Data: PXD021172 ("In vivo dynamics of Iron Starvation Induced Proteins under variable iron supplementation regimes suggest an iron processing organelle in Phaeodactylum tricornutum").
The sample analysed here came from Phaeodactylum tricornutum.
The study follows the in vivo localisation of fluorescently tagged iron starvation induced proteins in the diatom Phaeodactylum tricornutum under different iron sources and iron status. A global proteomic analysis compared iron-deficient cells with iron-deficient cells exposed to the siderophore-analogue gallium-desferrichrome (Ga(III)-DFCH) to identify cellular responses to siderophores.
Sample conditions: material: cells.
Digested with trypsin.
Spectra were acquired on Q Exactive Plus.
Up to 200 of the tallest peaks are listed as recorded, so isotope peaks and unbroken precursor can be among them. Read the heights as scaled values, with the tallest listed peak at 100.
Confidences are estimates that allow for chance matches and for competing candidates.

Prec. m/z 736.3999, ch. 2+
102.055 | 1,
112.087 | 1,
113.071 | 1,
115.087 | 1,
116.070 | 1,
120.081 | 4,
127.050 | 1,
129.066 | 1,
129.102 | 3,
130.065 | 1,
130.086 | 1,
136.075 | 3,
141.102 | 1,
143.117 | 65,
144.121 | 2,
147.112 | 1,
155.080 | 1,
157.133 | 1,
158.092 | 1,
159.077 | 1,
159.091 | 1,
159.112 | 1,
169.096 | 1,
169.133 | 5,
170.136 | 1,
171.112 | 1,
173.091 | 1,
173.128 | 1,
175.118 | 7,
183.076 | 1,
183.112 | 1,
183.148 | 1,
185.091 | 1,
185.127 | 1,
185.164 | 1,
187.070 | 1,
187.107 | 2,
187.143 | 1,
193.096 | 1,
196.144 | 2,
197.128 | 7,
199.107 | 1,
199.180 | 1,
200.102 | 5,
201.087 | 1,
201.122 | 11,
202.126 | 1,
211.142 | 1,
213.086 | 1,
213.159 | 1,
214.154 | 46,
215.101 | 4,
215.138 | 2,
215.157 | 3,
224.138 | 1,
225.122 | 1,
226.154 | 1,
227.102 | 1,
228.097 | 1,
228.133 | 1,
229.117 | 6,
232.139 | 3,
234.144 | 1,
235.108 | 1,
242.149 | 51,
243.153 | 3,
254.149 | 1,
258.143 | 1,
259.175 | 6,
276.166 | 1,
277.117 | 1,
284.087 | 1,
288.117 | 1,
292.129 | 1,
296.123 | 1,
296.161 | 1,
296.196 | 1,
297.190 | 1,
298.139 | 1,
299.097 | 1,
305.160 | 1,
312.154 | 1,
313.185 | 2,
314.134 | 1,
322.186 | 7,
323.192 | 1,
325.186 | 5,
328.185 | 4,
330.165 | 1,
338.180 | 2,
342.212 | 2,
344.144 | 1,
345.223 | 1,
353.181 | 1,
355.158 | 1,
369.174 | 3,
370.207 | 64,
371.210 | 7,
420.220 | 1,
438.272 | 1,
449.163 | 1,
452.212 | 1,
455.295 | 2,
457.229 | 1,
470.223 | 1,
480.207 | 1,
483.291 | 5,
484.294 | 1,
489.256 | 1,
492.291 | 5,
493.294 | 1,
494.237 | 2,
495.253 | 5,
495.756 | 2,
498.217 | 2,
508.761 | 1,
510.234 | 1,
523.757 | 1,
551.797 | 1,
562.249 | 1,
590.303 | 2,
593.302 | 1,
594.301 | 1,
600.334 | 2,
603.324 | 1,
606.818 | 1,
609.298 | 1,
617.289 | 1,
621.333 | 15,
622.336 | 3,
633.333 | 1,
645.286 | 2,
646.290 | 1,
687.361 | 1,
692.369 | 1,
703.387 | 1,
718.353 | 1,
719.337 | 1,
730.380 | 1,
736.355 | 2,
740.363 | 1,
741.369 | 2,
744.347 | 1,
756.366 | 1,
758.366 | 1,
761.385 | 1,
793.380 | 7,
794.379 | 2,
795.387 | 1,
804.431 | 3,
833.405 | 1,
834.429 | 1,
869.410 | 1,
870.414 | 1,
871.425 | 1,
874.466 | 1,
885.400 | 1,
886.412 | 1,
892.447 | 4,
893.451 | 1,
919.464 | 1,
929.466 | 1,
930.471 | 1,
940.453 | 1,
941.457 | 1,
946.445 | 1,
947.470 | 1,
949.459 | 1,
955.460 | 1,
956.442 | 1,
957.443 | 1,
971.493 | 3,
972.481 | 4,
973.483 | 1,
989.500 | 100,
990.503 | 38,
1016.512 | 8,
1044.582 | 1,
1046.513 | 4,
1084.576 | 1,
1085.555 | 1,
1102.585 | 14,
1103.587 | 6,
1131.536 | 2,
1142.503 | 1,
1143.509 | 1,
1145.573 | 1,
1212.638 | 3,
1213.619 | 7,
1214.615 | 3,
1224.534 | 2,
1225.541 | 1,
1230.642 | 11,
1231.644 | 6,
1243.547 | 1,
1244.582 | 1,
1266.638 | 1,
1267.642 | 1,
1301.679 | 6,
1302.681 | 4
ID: (+57.02)-IAQIPVGDEFLGR
Confidence in the match: fairly high, 85%
Theoretical neutral mass: 1470.7831 Da; Precursor mass error: +1.5 ppm; Intensity explained: 78%; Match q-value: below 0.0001
Explained peaks:
  175.118 y1
  232.139 y2
  345.223 y3
  492.291 y4
  621.333 y5
  793.380 y7
  892.447 y8
  989.500 y9
  495.253 y9++
  1102.585 y10
  551.797 y10++
  1230.642 y11
  1301.679 y12
  171.112 b1
  242.149 b2
  370.207 b3
  483.291 b4
  158.092 y1-NH3
  603.324 y5-H2O
  718.353 y6-H2O
  719.337 y6-NH3
  971.493 y9-H2O
  972.481 y9-NH3
  1084.576 y10-H2O
  1085.555 y10-NH3
  1212.638 y11-H2O
  1213.619 y11-NH3
  606.818 y11-H2O++
  224.138 b2-H2O
  353.181 b3-NH3
  834.429 b8-NH3
  143.117 a1
  214.154 a2
  342.212 a3
  455.295 a4
  169.133 PV-CO internal
  183.148 IP-CO internal
  197.128 PV internal
  200.102 AQ internal
  211.142 IP internal
  254.149 PVG internal
  277.117 EF internal
  313.185 AQI internal
  369.174 PVGD internal
  438.272 QIPV internal
  449.163 GDEF internal
  498.217 PVGDE internal
  645.286 PVGDEF internal
  102.055 E immonium
  112.087 R-NH3 immonium
  120.081 F immonium
  144.121 a1 isotope
  170.136 PV-CO internal isotope
  215.157 a2 isotope
  243.153 b2 isotope
  371.210 b3 isotope
  484.294 b4 isotope
  493.294 y4 isotope
  495.756 y9++ isotope
  622.336 y5 isotope
  646.290 PVGDEF internal isotope
  794.379 y7 isotope
  795.387 y7 2nd isotope
  893.451 y8 isotope
  973.483 y9-NH3 isotope
  990.503 y9 isotope
  1103.587 y10 isotope
  1214.615 y11-NH3 isotope
  1231.644 y11 isotope
  1302.681 y12 isotope